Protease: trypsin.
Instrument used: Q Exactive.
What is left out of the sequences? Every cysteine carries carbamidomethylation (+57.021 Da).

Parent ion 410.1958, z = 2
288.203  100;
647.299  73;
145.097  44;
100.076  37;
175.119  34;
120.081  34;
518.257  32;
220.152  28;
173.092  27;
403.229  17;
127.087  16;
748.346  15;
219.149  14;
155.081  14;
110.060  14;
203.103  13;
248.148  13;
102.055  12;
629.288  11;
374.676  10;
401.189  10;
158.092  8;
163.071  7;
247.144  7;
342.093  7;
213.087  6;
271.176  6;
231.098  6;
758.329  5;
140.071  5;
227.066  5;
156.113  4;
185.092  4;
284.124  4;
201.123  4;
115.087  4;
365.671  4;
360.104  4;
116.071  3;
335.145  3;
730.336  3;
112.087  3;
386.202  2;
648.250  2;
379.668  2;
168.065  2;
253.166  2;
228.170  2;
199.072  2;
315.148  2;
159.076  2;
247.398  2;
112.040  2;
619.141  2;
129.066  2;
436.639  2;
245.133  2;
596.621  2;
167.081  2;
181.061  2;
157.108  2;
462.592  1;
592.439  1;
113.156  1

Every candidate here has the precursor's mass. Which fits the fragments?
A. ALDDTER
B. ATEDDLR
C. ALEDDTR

B; ATEDDLR. Matched fragment ions of the b and y series: 3 for A, 8 for B and 3 for C.

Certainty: 99%
Identified fragments: 288.203 (y2), 647.299 (y5), 145.097 (a2), 175.119 (y1), 518.257 (y4), 173.092 (b2), 403.229 (y3), 748.346 (y6), 155.081 (b2-H2O), 203.103 (int. TE-CO), 102.055 (imm. E), 629.288 (y5-H2O), 374.676 (y6²⁺), 401.189 (prec-H2O²⁺), 158.092 (y1-NH3), 342.093 (int. EDD-H2O), 213.087 (int. TE-H2O), 271.176 (y2-NH3), 231.098 (int. TE), 284.124 (b3-H2O), 365.671 (y6-H2O²⁺), 360.104 (int. EDD), 730.336 (y6-H2O), 112.087 (imm. R-NH3), 386.202 (y3-NH3), 315.148 (y5-H2O²⁺), 157.108 (y1-H2O)